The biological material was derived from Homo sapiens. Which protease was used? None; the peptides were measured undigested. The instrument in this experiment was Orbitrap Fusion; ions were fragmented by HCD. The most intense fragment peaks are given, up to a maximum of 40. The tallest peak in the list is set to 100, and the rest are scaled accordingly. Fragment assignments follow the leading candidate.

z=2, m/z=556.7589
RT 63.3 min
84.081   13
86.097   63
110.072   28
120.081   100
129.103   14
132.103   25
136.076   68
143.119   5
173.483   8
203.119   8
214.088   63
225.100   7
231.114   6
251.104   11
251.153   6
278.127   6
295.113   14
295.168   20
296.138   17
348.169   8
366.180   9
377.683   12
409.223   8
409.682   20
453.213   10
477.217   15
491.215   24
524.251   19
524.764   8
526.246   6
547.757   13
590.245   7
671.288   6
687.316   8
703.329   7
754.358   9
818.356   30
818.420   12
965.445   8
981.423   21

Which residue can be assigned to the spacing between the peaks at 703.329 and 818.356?
Gap 115.027: aspartate (D), residue mass 115.027.

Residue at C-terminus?
Leucine or isoleucine (L/I)

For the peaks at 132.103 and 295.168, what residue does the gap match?
That is a gap of 163.065, so it matches tyrosine (Y) (residue mass 163.063).

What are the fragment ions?
| m/z | ion |
|---|---|
| 120.08 | imm(F) |
| 136.08 | imm(Y) |
| 86.10 | imm(L/I) |
| 818.36 | b7 |
| 110.07 | imm(H) |
| 132.10 | y1 |
| 491.22 | b8 2+ |
| 981.42 | b8 |
| 409.68 | b7 2+ |
| 295.17 | y2 |
| 296.14 | internal-ASH |
| 295.11 | b2 |
| 547.76 | p-H2O 2+ |
| 453.21 | internal-SHLD |
| 366.18 | internal-HLD |
| 754.36 | b7-CH4SO |
| 965.45 | y8 |
| 409.22 | internal-ASHL |
| 524.76 | p-CH4SO 2+ |
| 225.10 | internal-SH |
| 590.25 | b5 |
| 703.33 | b6 |
| 251.15 | internal-HL |
| 278.13 | internal-ASH-H2O |
| 231.11 | b2-CH4SO |
| 526.25 | b5-CH4SO |

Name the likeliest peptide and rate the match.
FM[+15.9949]ASHLDYL - high

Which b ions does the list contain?
b2, b5, b6, b7 and b8.

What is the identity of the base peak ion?
The peak at m/z 120.081 comes from imm(F), that is, the immonium ion of phenylalanine.

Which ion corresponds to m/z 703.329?
Assignment for m/z 703.329: b6, i.e. the first 6 residues (FMASHL), charge 1+.